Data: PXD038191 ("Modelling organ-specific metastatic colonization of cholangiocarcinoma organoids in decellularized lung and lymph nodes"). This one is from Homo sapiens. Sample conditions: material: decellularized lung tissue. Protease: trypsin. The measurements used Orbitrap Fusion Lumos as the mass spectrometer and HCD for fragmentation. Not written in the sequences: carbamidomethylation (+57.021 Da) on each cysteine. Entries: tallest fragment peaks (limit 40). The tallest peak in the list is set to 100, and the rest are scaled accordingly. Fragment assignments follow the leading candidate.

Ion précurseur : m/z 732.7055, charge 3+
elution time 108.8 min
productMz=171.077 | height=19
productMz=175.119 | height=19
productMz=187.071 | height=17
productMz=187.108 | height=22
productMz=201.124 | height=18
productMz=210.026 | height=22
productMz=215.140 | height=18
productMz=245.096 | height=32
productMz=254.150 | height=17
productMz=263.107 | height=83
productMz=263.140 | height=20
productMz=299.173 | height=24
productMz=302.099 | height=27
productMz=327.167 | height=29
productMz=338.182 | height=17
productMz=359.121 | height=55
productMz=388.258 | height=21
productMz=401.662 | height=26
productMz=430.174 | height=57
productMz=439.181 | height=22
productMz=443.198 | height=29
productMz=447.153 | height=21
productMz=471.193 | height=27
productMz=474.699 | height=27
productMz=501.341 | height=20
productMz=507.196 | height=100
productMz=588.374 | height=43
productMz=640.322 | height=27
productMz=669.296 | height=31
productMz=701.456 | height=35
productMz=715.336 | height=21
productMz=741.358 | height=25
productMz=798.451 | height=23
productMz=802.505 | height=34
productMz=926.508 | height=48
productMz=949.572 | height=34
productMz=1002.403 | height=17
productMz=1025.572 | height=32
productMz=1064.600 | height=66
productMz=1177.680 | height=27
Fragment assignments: 388.258 -> y3; 501.341 -> y4; 588.374 -> y5; 701.456 -> y6; 802.505 -> y7; 949.572 -> y8; 1002.403 -> b11-NH3; 1064.600 -> y9; 1177.680 -> y10
Shortlist:
#1 QM[+15.9949]GGNTNTGAALN[+0.9840]FTLSLLQK	0.90
Molecular formula: C93H154N26O33S | Precursor mass error: +2.5 ppm | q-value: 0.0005 | Source protein: Collagen alpha-6(VI) chain (COL6A6, A6NMZ7) | Position in protein: 508-528 | Species: Homo sapiens | Residues the ladder does not order: Q1-A11, L19-K21